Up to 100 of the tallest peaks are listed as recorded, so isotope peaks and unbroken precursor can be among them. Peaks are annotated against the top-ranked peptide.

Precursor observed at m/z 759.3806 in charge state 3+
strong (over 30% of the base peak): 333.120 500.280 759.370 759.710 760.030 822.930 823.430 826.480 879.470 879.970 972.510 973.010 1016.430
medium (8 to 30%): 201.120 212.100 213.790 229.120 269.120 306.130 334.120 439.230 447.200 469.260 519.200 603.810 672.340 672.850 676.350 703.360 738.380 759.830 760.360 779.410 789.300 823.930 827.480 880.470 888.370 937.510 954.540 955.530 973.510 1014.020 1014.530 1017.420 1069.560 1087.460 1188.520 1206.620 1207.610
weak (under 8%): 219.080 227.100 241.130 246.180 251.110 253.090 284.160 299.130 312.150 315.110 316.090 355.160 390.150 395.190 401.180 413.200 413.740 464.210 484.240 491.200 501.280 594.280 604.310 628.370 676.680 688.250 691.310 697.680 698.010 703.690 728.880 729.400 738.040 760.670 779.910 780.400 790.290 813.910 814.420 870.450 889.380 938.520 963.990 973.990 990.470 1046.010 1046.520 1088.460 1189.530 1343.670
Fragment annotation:
* 500.280 = y4
* 628.370 = y5 +K
* 826.480 = y7 +PT
* 413.740 = y7++
* 954.540 = y8 +Q
* 1069.560 = y9 +D
* 1206.620 = y10 +H
* 603.810 = y10++
* 1343.670 = y11 +H
* 672.340 = y11++
* 728.880 = y12++ +I
* 779.410 = y13++ +T
* 822.930 = y14++ +S
* 879.470 = y15++ +L
* 972.510 = y16++ +W
* 1046.010 = y17++ +M[+15.9949]
* 697.680 = y17+++
* 333.120 = b3 +NAM[+15.9949]
* 519.200 = b4 +W
* 937.510 = y8-NH3
* 469.260 = y8-NH3++
* 813.910 = y14-H2O++
* 870.450 = y15-H2O++
* 963.990 = y16-NH3++
* 1014.020 = y17-CH4SO++
* 315.110 = b3-H2O
* 316.090 = b3-NH3
* 738.040 = p-CH4SO+++
* 219.080 = internal AM[+15.9949]
* 253.090 = internal HD
* 334.120 = internal M[+15.9949]W
* 390.150 = internal HHD
* 439.230 = internal STIH
* 501.280 = y4 M+1
* 604.310 = y10++ M+1
* 698.010 = y17+++ M+1
* 738.380 = p-CH4SO+++ M+1
* 779.910 = y13++ M+1
* 823.430 = y14++ M+1
* 823.930 = y14++ M+2
* 827.480 = y7 M+1
* 879.970 = y15++ M+1
* 880.470 = y15++ M+2
* 938.520 = y8-NH3 M+1
* 973.010 = y16++ M+1
* 973.510 = y16++ M+2
* 1014.530 = y17-CH4SO++ M+1
* 1046.520 = y17++ M+1
Possible identities:
1) NAM[+15.9949]WLSTIHHDQPTKPLDR | 0.99
Theoretical neutral mass: 2275.1168 Da | Precursor error: +1.4 ppm | Matched intensity: 51% | Cleavages seen: 13 of 18 | Precursor neutral mass: 2275.120 Da | Stretches of unproven order: N1-A2, P13-T14, P16-R19

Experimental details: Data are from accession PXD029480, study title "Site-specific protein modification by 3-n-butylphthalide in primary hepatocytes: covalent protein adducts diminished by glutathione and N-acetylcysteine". The specimen is from Rattus norvegicus. Digestion enzyme: trypsin. For these measurements the instrument was Q Exactive HF-X.